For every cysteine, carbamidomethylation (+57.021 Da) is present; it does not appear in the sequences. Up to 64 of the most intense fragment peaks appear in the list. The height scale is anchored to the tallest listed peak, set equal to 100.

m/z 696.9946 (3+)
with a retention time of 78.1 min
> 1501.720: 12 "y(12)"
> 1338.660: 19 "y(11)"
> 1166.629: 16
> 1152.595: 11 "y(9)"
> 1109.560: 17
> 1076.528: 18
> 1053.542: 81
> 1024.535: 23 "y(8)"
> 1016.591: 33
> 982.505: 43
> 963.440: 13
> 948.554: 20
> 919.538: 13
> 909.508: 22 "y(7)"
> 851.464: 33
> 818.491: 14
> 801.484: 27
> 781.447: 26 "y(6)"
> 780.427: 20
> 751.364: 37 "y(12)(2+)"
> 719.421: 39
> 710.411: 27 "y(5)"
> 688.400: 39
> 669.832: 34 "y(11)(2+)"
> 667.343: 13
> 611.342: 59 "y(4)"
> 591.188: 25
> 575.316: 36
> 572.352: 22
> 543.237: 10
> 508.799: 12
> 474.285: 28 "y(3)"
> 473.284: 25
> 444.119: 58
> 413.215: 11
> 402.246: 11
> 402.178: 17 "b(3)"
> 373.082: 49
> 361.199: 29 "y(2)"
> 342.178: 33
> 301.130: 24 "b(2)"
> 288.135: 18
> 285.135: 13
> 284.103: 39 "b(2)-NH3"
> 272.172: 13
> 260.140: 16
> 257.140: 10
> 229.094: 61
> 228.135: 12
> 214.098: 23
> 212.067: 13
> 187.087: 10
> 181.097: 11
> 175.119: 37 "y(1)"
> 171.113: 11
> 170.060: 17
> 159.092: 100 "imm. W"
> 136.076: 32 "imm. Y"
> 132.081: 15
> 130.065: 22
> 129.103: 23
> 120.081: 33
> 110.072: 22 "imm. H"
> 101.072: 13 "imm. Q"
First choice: WNTWYGEQDQAVHLWR (99%)
Mods: none | Precursor error: +0.8 ppm

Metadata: Taxonomy: Homo sapiens. Fragmented using HCD.